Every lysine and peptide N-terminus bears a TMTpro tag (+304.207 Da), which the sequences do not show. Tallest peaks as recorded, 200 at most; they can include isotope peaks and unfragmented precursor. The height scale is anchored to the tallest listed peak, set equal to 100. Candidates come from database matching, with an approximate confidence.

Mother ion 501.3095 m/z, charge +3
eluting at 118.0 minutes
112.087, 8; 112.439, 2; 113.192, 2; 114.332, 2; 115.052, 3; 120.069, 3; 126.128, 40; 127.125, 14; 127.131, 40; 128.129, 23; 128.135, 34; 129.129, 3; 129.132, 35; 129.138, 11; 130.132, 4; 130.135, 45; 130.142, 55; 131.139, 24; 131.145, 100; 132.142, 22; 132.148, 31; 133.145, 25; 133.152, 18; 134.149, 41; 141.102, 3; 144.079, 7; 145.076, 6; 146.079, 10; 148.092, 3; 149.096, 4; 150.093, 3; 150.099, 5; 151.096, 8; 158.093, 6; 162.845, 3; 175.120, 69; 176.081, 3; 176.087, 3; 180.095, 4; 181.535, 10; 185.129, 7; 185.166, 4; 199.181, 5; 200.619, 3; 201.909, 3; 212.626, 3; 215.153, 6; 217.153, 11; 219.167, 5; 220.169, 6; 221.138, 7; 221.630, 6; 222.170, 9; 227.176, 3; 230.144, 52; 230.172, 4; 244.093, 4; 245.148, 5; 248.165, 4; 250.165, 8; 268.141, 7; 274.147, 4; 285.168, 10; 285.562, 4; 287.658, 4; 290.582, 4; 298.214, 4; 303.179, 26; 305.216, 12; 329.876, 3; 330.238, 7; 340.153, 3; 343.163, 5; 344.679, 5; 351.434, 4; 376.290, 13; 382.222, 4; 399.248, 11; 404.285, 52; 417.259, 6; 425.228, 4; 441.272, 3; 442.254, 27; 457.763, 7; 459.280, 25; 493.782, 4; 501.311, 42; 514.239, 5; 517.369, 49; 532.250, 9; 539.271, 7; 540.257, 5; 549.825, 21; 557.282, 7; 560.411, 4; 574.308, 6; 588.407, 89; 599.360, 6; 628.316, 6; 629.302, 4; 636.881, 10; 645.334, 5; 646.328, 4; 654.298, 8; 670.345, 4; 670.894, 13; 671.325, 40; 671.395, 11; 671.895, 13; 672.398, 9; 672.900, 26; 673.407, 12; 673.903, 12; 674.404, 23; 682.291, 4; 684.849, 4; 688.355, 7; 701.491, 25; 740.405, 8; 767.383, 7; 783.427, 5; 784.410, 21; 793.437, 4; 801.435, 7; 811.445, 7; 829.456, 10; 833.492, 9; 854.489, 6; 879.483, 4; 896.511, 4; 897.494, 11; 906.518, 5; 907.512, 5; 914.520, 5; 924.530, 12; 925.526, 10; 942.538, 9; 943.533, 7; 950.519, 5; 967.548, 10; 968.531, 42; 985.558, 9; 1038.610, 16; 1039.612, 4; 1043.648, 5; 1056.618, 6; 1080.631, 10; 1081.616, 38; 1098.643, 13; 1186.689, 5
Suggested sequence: VIALINDQRR (confident)
Modified residues: only the fixed ones
Theoretical neutral mass: 1500.9061 Da
Error: +0.4 ppm
Explained intensity: 70%
Bond coverage: 8 of 9
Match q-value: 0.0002
Protein: Amyloid beta precursor like protein 1 (Aplp1, Q03157)
Position in protein: 384-393
Organism: Mus musculus
Stretches of unproven order: Q8-R9
Peak assignments: y1 (175.120) | y3 (459.280) | y3++ (230.144) | y4 (574.308) | y4++ (287.658) | y5 (688.355) | y5++ (344.679) | y6 (801.435) | y7 (914.520) | y7++ (457.763) | y8 (985.558) | y9 (1098.643) | y9++ (549.825) | b1 (404.285) | b2 (517.369) | b3 (588.407) | b4 (701.491) | b7 (1043.648) | y1-NH3 (158.093) | y3-H2O (441.272) | y3-NH3 (442.254) | y3-NH3++ (221.630) | y4-NH3 (557.282) | y5-H2O (670.345) | y5-NH3 (671.325) | y6-H2O (783.427) | y6-NH3 (784.410) | y7-H2O (896.511) | y7-NH3 (897.494) | y8-H2O (967.548) | y8-NH3 (968.531) | y9-H2O (1080.631) | y9-NH3 (1081.616) | a1 (376.290) | a3 (560.411) | precursor+++ (501.311) | internal IA (185.129) | internal LI-CO (199.181) | internal LI (227.176) | internal DQ (244.093) | internal QR (285.168) | internal IAL (298.214) | internal IND (343.163) | internal NDQR (514.239) | R-NH3 immonium (112.087) | tag ion (305.216) | reporter (126.128) | reporter (127.125) | reporter (127.131) | reporter (128.129) | reporter (128.135) | reporter (129.129) | reporter (129.132) | reporter (129.138) | reporter (130.132) | reporter (130.135) | reporter (130.142) | reporter (131.139) | reporter (131.145) | reporter (132.142) | reporter (132.148) | reporter (133.145) | reporter (133.152) | reporter (134.149)

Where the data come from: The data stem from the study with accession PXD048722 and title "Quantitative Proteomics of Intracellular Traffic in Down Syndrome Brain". This one is from Mus musculus. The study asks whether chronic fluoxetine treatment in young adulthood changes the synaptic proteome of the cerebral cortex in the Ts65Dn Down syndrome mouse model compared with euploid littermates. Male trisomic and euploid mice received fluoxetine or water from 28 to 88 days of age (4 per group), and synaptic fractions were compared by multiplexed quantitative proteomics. Conditions of this sample: strain: Ts65Dn x B6C3F1 offspring; material: cerebral cortex synaptic fraction; extract: Triton-insoluble synaptic fraction. The peptides result from digestion with trypsin. Instrument for these spectra: Orbitrap Fusion.